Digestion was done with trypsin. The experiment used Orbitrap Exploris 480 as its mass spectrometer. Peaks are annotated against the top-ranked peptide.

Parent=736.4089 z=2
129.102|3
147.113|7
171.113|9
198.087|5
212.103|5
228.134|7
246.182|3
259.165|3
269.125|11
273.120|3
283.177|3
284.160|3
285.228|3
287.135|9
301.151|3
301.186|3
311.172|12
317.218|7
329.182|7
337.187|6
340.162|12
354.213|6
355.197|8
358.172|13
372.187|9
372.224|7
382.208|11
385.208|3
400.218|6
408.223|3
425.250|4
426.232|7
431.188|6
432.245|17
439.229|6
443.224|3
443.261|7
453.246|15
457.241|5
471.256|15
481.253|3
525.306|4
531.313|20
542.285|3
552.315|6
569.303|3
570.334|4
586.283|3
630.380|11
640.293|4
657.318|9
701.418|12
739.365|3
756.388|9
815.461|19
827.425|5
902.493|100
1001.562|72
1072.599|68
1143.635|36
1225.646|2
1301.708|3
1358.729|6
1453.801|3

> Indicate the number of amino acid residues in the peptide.
16 residues long.

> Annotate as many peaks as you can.
902.493: y9
1001.562: y10
1072.599: y11
1143.635: y12
531.313: y5
815.461: y8
432.245: y4
471.256: b6
453.246: b6-H2O
311.172: b4-H2O
701.418: y7
382.208: b5-H2O
630.380: y6
287.135: int GGTA
372.187: int AVSN
171.113: b2
147.113: y1
317.218: y3
329.182: b4
228.134: b3
443.261: a6
372.224: a5
1358.729: y15
552.315: b7-H2O
400.218: b5
1301.708: y14
385.208: int AVVD
273.120: int SNA
301.186: a4
301.151: int VSN
129.102: y1-H2O
246.182: y2

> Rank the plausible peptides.
LGGTAAVSNAVVDAVK - 0.99

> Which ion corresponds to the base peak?
The ion y9 gives the peak at m/z 902.493; it corresponds to the last 9 residues (SNAVVDAVK), charge 1+.